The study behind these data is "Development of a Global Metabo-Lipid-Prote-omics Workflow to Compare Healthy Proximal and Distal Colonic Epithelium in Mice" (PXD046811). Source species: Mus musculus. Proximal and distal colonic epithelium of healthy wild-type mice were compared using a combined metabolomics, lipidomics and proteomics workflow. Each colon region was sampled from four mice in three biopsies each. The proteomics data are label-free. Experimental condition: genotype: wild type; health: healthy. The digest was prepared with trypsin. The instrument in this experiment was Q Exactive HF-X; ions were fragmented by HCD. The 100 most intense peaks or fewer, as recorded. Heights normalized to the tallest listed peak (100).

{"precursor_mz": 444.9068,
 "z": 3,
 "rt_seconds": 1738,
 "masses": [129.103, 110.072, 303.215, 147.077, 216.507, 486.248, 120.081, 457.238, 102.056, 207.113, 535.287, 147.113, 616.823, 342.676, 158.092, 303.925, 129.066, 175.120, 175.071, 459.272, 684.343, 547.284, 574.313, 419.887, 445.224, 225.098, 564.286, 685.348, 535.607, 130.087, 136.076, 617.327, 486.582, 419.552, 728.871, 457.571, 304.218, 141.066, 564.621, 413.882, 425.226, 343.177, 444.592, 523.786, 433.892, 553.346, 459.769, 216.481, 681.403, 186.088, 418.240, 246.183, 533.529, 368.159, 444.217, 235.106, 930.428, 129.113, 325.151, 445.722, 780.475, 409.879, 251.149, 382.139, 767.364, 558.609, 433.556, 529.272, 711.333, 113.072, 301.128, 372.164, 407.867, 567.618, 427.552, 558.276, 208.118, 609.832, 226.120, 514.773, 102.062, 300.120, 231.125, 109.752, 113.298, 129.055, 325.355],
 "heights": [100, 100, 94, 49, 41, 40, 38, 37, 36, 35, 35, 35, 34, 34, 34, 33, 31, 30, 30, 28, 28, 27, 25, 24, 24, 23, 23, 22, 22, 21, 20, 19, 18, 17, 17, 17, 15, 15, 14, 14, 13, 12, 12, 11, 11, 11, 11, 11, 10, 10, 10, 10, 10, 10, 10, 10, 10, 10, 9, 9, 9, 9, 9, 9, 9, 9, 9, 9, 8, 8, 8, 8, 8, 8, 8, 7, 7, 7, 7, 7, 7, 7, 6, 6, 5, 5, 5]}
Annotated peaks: 147.113 [y1], 246.183 [y2], 553.346 [y5], 681.403 [y6], 780.475 [y7], 459.272 [y8++], 523.786 [y9++], 574.313 [y10++], 609.832 [y11++], 186.088 [b2], 129.103 [y1-H2O], 130.087 [y1-NH3], 158.092 [a2], 368.159 [int(TEH)], 102.056 [immonium E], 110.072 [immonium H], 459.769 [y8++ isotope]
Top candidate: NATEHVQGHLVK
Reliability: confident
Alternatives: none found
Molecular formula: C57H93N19O18 | Calculated monoisotopic mass: 1331.6946 Da | Precursor mass error: +3.0 ppm | Matched intensity: 27% | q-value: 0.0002 | Protein: Beta-adrenergic receptor kinase 1 (Grk2, Q99MK8) | Organism: Mus musculus | Measured neutral mass: 1331.699 Da | Order not fixed by the main ion series: G8-L10